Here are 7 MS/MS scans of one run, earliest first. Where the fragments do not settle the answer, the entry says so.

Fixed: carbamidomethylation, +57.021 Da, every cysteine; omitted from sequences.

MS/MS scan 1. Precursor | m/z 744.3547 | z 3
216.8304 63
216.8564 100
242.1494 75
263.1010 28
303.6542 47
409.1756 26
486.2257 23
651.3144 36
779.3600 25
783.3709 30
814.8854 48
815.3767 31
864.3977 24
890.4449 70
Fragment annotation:
ion	m/z
y3 +M(+15.99)DK	409.1756
y5 +NK	651.3144
y6 +Q	779.3600
y15^2	814.8854
y16^2 +V	864.3977
b3 +AGI	242.1494
b5-H2O	486.2257
int. FD	263.1010
Call: AGIFDVTSESTSSGLQNKM(+15.99)DK, high
PTMs: oxidation on M19; Calculated monoisotopic mass: 2230.0423 Da; Error: -0.0 ppm; Measured neutral mass: 2230.042 Da

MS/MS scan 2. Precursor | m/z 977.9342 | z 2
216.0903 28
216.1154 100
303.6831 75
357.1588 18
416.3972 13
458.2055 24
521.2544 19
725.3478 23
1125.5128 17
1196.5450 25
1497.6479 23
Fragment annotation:
ion	m/z
y5	521.2544
y7 +GF	725.3478
y11	1125.5128
y12 +A	1196.5450
y14 +WD	1497.6479
b4	458.2055
int. PMQ	357.1588
Call: TPMQWDASQNAGFSTADK, high
PTMs: none; Calculated monoisotopic mass: 1953.8527 Da; Error: +0.6 ppm; Measured neutral mass: 1953.854 Da

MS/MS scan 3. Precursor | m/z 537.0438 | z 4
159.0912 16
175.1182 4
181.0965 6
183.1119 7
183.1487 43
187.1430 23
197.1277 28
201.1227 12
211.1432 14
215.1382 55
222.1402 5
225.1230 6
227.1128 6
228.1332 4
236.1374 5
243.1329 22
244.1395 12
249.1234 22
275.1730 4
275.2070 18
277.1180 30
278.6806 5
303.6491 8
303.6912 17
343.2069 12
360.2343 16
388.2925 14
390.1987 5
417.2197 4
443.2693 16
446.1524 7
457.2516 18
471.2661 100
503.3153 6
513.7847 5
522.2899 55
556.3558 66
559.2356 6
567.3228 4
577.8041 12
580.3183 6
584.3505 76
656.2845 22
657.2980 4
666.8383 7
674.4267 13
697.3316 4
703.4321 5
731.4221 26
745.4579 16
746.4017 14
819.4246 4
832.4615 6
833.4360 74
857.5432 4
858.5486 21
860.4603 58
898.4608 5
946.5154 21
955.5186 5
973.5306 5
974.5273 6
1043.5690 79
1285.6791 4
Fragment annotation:
ion	m/z
y2 +KK	275.2070
y3 +I	388.2925
y4 +D	503.3153
y6 +NE	746.4017
y7 +S	833.4360
y7^2	417.2197
y8 +L	946.5154
y9 +P	1043.5690
y9^2	522.2899
y11 +LE	1285.6791
b2 +SR	244.1395
b3 +V	343.2069
b4 +Q	471.2661
b4^2	236.1374
b5 +I	584.3505
b6 +F	731.4221
b7 +E	860.4603
b8 +L	973.5306
y10-H2O^2	577.8041
b2-NH3	227.1128
b5-NH3	567.3228
b8-H2O	955.5186
a4	443.2693
a5	556.3558
a7	832.4615
int. LS-H2O	183.1119
int. PL-CO	183.1487
int. LS	201.1227
int. PL	211.1432
int. EL-CO	215.1382
int. EL-H2O	225.1230
int. VQ	228.1332
int. EL	243.1329
int. FE-CO	249.1234
int. FE	277.1180
int. IFE	390.1987
int. SNED	446.1524
int. PLSNED	656.2845
b8 13C	974.5273
Call: SRVQIFELEPLSNEDIKK, very high
PTMs: none; Calculated monoisotopic mass: 2144.1477 Da; Error: -0.8 ppm; Measured neutral mass: 2144.146 Da

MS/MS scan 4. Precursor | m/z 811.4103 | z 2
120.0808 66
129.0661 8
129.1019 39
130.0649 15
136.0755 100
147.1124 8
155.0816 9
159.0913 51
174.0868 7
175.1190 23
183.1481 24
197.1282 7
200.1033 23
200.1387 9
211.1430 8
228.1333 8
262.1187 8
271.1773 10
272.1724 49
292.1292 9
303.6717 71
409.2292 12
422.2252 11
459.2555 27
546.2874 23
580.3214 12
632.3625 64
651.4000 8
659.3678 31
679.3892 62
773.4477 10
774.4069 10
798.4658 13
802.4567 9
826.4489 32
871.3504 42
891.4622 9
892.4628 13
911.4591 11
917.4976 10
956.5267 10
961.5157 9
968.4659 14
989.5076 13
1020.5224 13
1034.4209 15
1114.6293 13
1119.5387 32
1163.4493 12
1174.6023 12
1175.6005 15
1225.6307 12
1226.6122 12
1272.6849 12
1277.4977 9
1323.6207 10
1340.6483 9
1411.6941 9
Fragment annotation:
ion	m/z
y1 +K	147.1124
y4 +TSS	422.2252
y6 +PL	632.3625
y8 +GI	802.4567
y9 +D	917.4976
y9^2	459.2555
y11 +SD	1119.5387
y13 +GF	1323.6207
b2 +AG	129.0661
b3 +A	200.1033
y1-H2O	129.1019
int. GAV	228.1333
int. GFS	292.1292
imm. F	120.0808
Call: AGAVGFSDDGIPLTSSK, very high
PTMs: none; Calculated monoisotopic mass: 1620.7995 Da; Error: +4.0 ppm; Measured neutral mass: 1620.806 Da

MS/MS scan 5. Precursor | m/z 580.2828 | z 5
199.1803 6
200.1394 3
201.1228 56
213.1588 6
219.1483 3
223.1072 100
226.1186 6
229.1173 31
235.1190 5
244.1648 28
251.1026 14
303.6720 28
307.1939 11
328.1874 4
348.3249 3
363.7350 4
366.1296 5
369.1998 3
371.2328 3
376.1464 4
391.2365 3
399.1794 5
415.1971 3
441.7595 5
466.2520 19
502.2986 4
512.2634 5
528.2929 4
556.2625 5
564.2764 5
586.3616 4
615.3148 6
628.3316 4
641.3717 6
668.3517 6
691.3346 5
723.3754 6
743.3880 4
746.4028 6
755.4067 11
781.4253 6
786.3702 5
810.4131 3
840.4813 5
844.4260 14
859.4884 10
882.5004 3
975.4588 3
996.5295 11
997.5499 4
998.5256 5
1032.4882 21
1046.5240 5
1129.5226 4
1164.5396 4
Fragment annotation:
ion	m/z
y2 +PK	244.1648
y3 +F	391.2365
y4 +H	528.2929
y5 +S	615.3148
y6 +Q	743.3880
y7 +T	844.4260
y8 +M	975.4588
y9 +G	1032.4882
y12^2 +FAM	691.3346
b2 +SY	251.1026
b3 +D	366.1296
b7-H2O	786.3702
a2	223.1072
int. DLV	328.1874
Call: SYDLVEPHSNKFVFAMGMTQSHFPK, high
PTMs: none; Calculated monoisotopic mass: 2896.3677 Da; Error: +3.4 ppm; Measured neutral mass: 2896.378 Da

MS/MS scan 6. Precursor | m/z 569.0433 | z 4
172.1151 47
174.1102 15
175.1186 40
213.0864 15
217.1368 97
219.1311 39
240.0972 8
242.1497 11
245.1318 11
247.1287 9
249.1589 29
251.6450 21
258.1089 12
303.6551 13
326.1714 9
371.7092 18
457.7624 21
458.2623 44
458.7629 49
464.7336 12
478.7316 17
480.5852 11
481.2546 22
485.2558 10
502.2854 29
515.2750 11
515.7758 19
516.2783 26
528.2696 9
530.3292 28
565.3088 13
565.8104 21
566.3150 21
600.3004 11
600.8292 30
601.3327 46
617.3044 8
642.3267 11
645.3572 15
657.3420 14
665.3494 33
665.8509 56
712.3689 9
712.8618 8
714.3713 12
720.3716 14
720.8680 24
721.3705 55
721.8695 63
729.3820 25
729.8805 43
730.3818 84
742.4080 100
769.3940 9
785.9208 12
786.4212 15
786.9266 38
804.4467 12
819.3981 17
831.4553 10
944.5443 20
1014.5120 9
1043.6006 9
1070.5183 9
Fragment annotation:
ion	m/z
y1 +R	175.1186
y4 +LLE	530.3292
y5 +D	645.3572
y6 +P	742.4080
y6^2	371.7092
b9	1070.5183
b10^2 +Y	617.3044
b17^3	657.3420
Call: HKGLYENEVYQGIPDLLER, high
PTMs: none; Calculated monoisotopic mass: 2272.1488 Da; Error: -2.1 ppm; Measured neutral mass: 2272.144 Da

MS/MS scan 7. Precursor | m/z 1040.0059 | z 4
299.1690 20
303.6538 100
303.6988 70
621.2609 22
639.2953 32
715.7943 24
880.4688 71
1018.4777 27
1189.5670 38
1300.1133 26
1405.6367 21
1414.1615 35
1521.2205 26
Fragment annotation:
ion	m/z
y5	639.2953
y7 +LK	880.4688
y21^2	1189.5670
b9	1018.4777
int. QVA	299.1690
Call: TFDEQVANLVTILDGYFEGGGQHVNLNVMDLKDVYDK, low
Measured neutral mass: 4155.994 Da

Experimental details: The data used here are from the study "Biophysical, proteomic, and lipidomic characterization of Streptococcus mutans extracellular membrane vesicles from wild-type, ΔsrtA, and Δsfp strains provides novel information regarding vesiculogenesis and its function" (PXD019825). Sampled organism(s): Streptococcus mutans serotype C. Enzyme: trypsin. The peptides were measured on Q Exactive HF.